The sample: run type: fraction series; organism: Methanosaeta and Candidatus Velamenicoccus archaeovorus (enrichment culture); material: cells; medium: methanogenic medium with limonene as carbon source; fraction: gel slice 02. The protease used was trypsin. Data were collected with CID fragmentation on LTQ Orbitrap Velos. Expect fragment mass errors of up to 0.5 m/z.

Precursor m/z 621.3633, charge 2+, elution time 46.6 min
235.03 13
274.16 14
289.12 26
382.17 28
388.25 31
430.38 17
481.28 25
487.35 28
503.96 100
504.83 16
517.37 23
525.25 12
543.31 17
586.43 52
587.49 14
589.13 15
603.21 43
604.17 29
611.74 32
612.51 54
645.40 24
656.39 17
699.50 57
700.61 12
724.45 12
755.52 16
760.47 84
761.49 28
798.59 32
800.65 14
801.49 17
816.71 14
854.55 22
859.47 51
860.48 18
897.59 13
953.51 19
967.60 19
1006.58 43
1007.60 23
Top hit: VSAGEVIVVVGGR, 99%
Theoretical neutral mass: 1240.7139 Da; Matched intensity: 38%; Precursor neutral mass: 1240.712 Da; Residues whose order the peaks leave open: V1-E5, G11-R13
Explained peaks: 289.12 y3, 388.25 y4, 487.35 y5, 525.25 b6-H2O, 543.31 b6, 586.43 y6, 587.49 y6 13C, 612.51 prec-H2O++, 656.39 b7, 699.50 y7, 700.61 y7 13C, 755.52 b8, 798.59 y8, 854.55 b9, 953.51 b10, 967.60 y10-NH3